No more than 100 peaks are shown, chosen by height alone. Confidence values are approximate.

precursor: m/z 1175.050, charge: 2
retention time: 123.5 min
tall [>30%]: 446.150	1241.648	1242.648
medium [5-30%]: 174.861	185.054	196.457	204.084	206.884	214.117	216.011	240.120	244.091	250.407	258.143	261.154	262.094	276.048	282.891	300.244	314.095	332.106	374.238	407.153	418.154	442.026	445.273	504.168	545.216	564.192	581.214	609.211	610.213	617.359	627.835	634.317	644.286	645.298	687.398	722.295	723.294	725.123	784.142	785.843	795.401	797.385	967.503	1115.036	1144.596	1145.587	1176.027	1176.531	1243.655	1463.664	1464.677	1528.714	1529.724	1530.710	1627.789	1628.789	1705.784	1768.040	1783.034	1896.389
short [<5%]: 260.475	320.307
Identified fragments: 261.154 y2 | 374.238 y3 | 634.317 y5 | 1463.664 y13 | 1705.784 y15 | 332.106 b3 | 545.216 b5 | 644.286 b6 | 185.054 b2-H2O | 314.095 b3-H2O | 1464.677 y13 13C
Peptide: DSEVNVEIDSQNSNLAEMLNK
ID confidence: 90%
PTMs: none
Theoretical neutral mass: 2348.0802 Da
Matched intensity: 14%
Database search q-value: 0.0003
Protein match: Keratin, type I cytoskeletal 18-like (LOC115577206, A0A671WW90)
Protein positions: 274-294
Order not fixed by the main ion series: D1-E3, V4-N5, E7-I8, D9-A16, E17-M18, N20-K21

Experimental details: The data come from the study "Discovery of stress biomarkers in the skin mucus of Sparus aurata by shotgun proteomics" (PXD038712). This one is from Sparus aurata. The sample: material: skin mucus; treatment: repeated net-handling. Peptides were generated by digestion with trypsin. Acquisition instrument: Q Exactive.